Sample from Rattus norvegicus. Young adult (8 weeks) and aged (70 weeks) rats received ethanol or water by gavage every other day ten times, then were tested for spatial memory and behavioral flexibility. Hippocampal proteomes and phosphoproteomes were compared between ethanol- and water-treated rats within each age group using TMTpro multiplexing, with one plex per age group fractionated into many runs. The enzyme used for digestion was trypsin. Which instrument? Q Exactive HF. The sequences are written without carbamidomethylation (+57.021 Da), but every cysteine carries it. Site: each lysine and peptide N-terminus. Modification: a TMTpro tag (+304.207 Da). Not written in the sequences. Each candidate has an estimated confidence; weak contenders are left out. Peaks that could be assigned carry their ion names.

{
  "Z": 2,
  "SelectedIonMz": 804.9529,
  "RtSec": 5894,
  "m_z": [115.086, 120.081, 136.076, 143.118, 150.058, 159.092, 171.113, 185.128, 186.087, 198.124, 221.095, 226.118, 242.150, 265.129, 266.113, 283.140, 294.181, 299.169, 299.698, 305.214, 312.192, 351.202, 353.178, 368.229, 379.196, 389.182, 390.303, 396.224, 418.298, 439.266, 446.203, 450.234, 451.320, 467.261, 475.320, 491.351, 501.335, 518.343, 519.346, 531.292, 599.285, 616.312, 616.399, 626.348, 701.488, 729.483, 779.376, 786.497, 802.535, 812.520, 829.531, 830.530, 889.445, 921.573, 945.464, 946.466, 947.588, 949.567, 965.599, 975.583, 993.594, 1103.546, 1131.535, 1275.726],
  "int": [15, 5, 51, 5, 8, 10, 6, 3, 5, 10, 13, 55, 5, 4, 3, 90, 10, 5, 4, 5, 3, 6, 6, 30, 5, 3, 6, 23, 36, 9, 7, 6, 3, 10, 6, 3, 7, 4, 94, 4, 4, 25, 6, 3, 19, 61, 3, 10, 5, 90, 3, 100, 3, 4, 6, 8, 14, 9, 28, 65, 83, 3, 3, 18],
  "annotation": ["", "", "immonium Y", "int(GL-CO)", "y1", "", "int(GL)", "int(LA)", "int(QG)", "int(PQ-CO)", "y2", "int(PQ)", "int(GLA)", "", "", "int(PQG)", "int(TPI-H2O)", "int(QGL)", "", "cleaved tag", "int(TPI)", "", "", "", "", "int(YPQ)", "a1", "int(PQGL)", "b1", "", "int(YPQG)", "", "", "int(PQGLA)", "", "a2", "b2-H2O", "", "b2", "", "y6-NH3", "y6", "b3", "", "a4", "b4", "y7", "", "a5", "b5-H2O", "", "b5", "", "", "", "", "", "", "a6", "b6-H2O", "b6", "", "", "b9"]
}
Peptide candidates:
  LTPITYPQGLAM: 99%
Mods: only the fixed ones
Chemical formula: C68[13C]7H122N14[15N]2O20S
Theoretical neutral mass: 1607.8918 Da
Mass error: -0.3 ppm
Backbone bonds with an ion: 9 of 11
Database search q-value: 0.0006
Specificity: one end was not made by the enzyme